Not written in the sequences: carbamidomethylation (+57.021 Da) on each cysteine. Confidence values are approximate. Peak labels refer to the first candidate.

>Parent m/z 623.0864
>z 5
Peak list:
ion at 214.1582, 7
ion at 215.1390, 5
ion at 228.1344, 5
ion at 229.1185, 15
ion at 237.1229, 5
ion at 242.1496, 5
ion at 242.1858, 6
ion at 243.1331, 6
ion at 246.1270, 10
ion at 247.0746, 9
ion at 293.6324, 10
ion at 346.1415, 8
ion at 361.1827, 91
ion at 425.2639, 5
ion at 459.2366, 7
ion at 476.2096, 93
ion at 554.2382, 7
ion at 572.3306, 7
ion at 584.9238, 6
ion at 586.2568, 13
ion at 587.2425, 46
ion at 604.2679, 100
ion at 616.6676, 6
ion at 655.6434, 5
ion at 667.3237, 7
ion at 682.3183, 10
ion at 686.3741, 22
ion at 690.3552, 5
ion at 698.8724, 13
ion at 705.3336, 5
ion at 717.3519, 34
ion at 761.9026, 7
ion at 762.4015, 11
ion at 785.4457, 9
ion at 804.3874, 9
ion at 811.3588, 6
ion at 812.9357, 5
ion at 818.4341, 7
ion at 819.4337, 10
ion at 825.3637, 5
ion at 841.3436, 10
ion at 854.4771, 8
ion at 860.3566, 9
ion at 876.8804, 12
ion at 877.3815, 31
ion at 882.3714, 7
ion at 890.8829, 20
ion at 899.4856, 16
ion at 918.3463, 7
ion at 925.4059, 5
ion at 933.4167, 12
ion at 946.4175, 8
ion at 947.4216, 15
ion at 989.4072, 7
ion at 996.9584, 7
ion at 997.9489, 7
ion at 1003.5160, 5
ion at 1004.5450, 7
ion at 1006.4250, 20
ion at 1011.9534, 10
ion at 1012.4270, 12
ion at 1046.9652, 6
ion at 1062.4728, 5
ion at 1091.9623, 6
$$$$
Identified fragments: 361.1827: y3, 476.2096: y4, 604.2679: y5, 717.3519: y6, 877.3815: y7, 1006.4250: y8, 947.4216: b16 2+, 996.9584: b17 2+, 586.2568: y5-H2O, 587.2425: y5-NH3, 293.6324: y5-H2O 2+, 860.3566: y7-NH3, 989.4072: y8-NH3, 215.1390: int(LE-CO), 242.1496: int(LQ), 243.1331: int(LE), 247.0746: int(MD), 346.1415: int(VMD)
Peptide call: LVMDVAHIHEECCKGNVLECLQDGER
Match probability: 90%
Lower-ranked matches: none found
PTMs: only the fixed ones; Chemical formula: C127H207N39O44S4; Calculated monoisotopic mass: 3110.4042 Da; Share of listed intensity explained: 57%; Bonds covered: 8 of 25; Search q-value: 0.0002; Measured neutral mass: 3110.396 Da

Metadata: Peptides were generated by digestion with trypsin.